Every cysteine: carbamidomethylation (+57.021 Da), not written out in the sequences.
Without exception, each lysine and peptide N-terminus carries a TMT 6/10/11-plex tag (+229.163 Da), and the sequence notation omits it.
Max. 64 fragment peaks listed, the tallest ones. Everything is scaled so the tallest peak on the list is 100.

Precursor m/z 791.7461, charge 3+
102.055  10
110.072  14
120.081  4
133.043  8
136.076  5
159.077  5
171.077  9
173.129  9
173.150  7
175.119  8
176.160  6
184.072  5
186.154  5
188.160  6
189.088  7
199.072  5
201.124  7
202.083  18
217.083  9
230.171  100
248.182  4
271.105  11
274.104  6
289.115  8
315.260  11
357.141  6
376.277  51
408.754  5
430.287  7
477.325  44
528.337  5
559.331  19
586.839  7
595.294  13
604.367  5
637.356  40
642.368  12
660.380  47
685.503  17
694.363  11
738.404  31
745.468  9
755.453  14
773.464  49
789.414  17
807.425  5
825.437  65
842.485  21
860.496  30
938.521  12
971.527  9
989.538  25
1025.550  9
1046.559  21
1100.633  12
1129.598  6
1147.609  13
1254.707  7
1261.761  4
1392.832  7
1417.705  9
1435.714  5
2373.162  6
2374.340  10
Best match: LSETISEGTSNSLSTCTK (high)
Modifications: only the fixed ones
Calculated mass: 2372.2147 Da
Bond coverage: 15 of 17
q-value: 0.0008
Organism: Homo sapiens
Fragment ions:
102.055  10 = E immonium
110.072  14 = ?
120.081  4 = ?
133.043  8 = C(cam) immonium
136.076  5 = ?
159.077  5 = int. GT
171.077  9 = int. TS-H2O
173.129  9 = int. IS-CO
173.150  7 = ?
175.119  8 = ?
176.160  6 = ?
184.072  5 = int. SN-H2O
186.154  5 = ?
188.160  6 = ?
189.088  7 = int. TS
199.072  5 = int. SE-H2O
201.124  7 = int. IS
202.083  18 = int. SN
217.083  9 = int. SE
230.171  100 = cleaved tag
248.182  4 = ?
271.105  11 = int. SNS-H2O
274.104  6 = int. SEG
289.115  8 = int. SNS
315.260  11 = a1
357.141  6 = ?
376.277  51 = y1
408.754  5 = ?
430.287  7 = b2
477.325  44 = y2
528.337  5 = ?
559.331  19 = b3
586.839  7 = ?
595.294  13 = ?
604.367  5 = ?
637.356  40 = y3
642.368  12 = b4-H2O
660.380  47 = b4
685.503  17 = ?
694.363  11 = ?
738.404  31 = y4
745.468  9 = a5
755.453  14 = b5-H2O
773.464  49 = b5
789.414  17 = ?
807.425  5 = y5-H2O
825.437  65 = y5
842.485  21 = b6-H2O
860.496  30 = b6
938.521  12 = y6
971.527  9 = b7-H2O
989.538  25 = b7
1025.550  9 = y7
1046.559  21 = b8
1100.633  12 = ?
1129.598  6 = b9-H2O
1147.609  13 = b9
1254.707  7 = ?
1261.761  4 = ?
1392.832  7 = ?
1417.705  9 = b12-H2O
1435.714  5 = b12
2373.162  6 = ?
2374.340  10 = ?

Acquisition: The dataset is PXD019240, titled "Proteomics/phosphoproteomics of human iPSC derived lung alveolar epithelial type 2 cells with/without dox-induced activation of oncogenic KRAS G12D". The biological material was derived from Homo sapiens. Sample details: strain: iPSC line with NKX2-1 GFP and SFTPC tdTomato reporters; material: iPSC-derived alveolar epithelial type 2 cells; genotype: doxycycline-inducible KRAS G12D in AAVS1; extract: whole proteome; tmt mix: doxycycline vs vehicle. The protease here was trypsin. Analysis was carried out on Q Exactive HF-X. The peak lists were processed by MaxQuant, which moves fragments of known charge to their 1+ m/z.